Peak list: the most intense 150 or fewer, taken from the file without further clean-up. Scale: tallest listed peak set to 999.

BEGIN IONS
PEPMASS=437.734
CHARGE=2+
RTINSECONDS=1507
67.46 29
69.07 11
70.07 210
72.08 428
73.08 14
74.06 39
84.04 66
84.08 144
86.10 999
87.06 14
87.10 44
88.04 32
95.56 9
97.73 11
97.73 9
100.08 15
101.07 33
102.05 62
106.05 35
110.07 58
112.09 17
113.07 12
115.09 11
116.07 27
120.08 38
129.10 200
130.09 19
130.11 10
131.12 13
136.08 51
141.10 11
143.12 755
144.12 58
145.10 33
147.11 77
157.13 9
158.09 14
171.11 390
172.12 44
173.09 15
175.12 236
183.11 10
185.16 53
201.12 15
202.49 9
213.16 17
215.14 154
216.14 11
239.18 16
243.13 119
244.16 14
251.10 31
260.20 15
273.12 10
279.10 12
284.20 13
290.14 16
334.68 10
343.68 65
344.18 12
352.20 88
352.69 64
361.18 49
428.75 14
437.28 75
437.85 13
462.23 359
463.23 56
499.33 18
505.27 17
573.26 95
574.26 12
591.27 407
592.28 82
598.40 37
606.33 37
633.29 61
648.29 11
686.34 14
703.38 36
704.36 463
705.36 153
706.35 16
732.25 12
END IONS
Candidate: AVIETADR
Estimated confidence: confident
Modified residues: none
Molecular formula: C36H63N11O14
Theoretical neutral mass: 873.4556 Da
Explained intensity: 77%
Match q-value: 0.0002
Neutral mass: 873.453 Da
Order not shown by the fragments: A1-V2
Interpreted peaks:
  86.10 Imm-L/I
  143.12 a2
  704.36 y6
  72.08 Imm-V
  591.27 y5
  171.11 b2
  462.23 y4
  175.12 y1
  215.14 int. IE-28
  705.36 y6+i
  243.13 int. IE
  573.26 y5-18
  592.28 y5+i
  84.04 Imm-E-18
  343.68 y6-18^2
  352.69 y6^2
  102.05 Imm-E
  144.12 a2+i
  463.23 y4+i
  185.16 int. VI-28
  361.18 y3
  87.10 Imm-L/I+i
  172.12 b2+i
  74.06 Imm-T
  145.10 int. TA-28
  88.04 Imm-D
  213.16 int. VI
  112.09 Imm-R-17
  290.14 y2
  173.09 int. TA
  73.08 Imm-V+i
  158.09 y1-17
  686.34 y6-18
  284.20 b3
  574.26 y5-18+i
  344.18 int. IET
  216.14 int. IE-28+i
  273.12 y2-17

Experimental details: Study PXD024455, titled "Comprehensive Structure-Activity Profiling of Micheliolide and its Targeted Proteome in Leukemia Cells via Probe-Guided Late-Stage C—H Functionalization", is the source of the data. Derived from Homo sapiens. The sample: strain: M9-ENL1; material: cell lysate; extract: neutravidin pull-down with biotinylated micheliolide probe. Cleaved with trypsin. Setup: Q Exactive Plus, HCD.